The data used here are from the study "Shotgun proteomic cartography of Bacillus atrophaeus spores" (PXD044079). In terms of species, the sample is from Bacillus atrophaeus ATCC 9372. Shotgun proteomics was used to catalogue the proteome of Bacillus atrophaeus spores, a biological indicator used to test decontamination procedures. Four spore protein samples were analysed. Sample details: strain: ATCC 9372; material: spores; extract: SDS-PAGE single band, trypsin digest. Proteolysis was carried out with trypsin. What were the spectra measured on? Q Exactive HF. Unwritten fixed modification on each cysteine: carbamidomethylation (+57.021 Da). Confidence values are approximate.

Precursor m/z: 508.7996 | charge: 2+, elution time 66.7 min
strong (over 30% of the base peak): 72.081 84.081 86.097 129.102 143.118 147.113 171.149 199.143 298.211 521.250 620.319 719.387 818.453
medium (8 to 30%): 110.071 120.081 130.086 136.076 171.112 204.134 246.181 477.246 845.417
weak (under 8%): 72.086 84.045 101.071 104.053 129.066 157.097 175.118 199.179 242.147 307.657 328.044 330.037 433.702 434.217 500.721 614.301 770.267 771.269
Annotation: y1 (175.118), y4 (434.217), y5 (521.250), y6 (620.319), y7 (719.387), y8 (818.453), b2 (199.143), b3 (298.211), a2 (171.149), imm V (72.081), imm M (104.053)
Top candidate: VVVVVSAMGR 0.99
PTMs: none
Chemical formula: C44H81N13O12S
Precursor error: -0.2 ppm
Share of listed intensity explained: 53%
Bonds covered: 6 of 9
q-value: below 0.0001
Protein: Aspartokinase (BATR1942_06185, A0ABN3Z9D3)
Position in protein: 36-45